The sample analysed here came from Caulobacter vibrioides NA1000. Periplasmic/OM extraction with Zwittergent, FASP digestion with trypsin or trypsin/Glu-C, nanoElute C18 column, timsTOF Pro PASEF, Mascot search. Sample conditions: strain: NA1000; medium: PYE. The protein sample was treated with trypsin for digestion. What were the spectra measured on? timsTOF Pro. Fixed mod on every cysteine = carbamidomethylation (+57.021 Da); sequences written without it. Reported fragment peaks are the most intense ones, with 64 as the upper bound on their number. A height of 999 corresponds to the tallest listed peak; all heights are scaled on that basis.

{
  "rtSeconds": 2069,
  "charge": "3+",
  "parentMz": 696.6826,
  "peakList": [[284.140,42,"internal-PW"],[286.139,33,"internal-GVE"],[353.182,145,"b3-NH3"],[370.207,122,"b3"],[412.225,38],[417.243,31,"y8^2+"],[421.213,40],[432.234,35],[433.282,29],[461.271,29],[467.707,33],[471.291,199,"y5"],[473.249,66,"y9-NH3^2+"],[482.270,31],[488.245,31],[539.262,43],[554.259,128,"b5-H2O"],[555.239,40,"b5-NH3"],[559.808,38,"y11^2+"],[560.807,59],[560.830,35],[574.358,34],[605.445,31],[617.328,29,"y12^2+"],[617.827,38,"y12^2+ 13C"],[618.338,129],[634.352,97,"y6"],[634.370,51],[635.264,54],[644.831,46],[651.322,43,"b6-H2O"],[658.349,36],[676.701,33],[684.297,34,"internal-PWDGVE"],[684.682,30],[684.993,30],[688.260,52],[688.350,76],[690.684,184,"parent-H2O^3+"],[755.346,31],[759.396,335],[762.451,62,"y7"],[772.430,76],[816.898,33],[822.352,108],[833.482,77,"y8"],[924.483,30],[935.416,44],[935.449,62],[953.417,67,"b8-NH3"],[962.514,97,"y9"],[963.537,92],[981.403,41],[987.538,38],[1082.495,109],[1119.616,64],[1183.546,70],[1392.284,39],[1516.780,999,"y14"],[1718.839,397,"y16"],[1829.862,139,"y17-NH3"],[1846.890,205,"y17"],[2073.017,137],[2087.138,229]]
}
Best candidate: QLQSDPWDGVEAKYPVGAK, probability 0.99
Modifications: none | Calculated mass: 2087.0324 Da | Matched intensity: 57% | Bond coverage: 10 of 18 | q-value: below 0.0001 | Protein: 30S ribosomal protein S1 (CCNA_03702, A0A0H3CCW5) | Position in protein: 271-289 | Organism: Caulobacter vibrioides | Observed mass: 2087.026 Da | Order not fixed by the main ion series: Q1-L2, S4-D5, P6-W7, G9-V10, P15-K19